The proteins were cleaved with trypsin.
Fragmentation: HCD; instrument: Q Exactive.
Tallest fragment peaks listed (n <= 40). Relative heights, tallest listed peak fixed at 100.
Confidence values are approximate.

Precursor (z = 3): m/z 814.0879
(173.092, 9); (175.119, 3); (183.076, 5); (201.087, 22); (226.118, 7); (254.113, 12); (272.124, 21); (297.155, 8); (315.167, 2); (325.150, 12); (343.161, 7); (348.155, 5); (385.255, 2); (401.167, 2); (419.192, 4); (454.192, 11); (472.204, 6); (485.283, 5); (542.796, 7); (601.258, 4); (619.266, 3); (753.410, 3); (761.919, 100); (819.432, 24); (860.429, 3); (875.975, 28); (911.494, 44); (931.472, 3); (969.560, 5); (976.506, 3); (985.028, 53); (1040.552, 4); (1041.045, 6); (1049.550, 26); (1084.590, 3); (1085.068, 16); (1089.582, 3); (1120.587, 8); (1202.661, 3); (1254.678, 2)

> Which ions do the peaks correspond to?
m/z 175.119: y1 +R
m/z 385.255: y3 +PL
m/z 969.560: y8
m/z 485.283: y8++
m/z 1084.590: y9 +D
m/z 542.796: y9++
m/z 761.919: y13++
m/z 819.432: y14++ +D
m/z 875.975: y15++ +L
m/z 911.494: y16++ +A
m/z 985.028: y17++ +F
m/z 1049.550: y18++ +E
m/z 1085.068: y19++ +A
m/z 1120.587: y20++ +A
m/z 201.087: b2 +EA
m/z 272.124: b3 +A
m/z 343.161: b4 +A
m/z 472.204: b5 +E
m/z 619.266: b6 +F
m/z 753.410: y13-NH3++
m/z 976.506: y17-NH3++
m/z 1040.552: y18-H2O++
m/z 1041.045: y18-NH3++
m/z 183.076: b2-H2O
m/z 254.113: b3-H2O
m/z 325.150: b4-H2O
m/z 454.192: b5-H2O
m/z 601.258: b6-H2O
m/z 173.092: a2
m/z 315.167: a4
m/z 348.155: int. AEF
m/z 419.192: int. AAEF

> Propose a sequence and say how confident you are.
{"EAAAEFALDPLLDDLSNNRPLR": "99%"}

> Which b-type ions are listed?
b2, b3, b4, b5 and b6.

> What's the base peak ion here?
m/z 761.919, ion y13++, the last 13 residues (PLLDDLSNNRPLR), charge 2+.